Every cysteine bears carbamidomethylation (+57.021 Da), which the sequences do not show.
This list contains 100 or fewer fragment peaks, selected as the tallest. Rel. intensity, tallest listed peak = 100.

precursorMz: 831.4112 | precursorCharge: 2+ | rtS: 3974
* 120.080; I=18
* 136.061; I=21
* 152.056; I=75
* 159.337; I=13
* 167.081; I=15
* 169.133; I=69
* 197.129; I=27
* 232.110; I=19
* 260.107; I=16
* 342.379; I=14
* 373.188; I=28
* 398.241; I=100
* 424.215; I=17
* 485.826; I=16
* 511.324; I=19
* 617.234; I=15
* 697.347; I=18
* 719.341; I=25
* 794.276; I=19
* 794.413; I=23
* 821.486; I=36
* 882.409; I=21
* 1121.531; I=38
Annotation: 398.241 -> y4; 511.324 -> y5; 821.486 -> y8; 260.107 -> b2; 373.188 -> b3; 232.110 -> a2
ID: QMLMGLS[Phospho]PNVLPGPK - 0.90
Modified residues: phosphorylation on S7
Precursor mass error: -0.2 ppm
From protein: Dachshund homolog 1 (DACH1, Q9UI36)
Protein positions: 541-555
Protein's organism: Homo sapiens

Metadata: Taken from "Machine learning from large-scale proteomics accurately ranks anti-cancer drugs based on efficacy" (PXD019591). The sample material stems from Homo sapiens. The sample: material: cancer cell line. Digestion of the proteins employed trypsin. MS/MS acquired on Q Exactive Plus.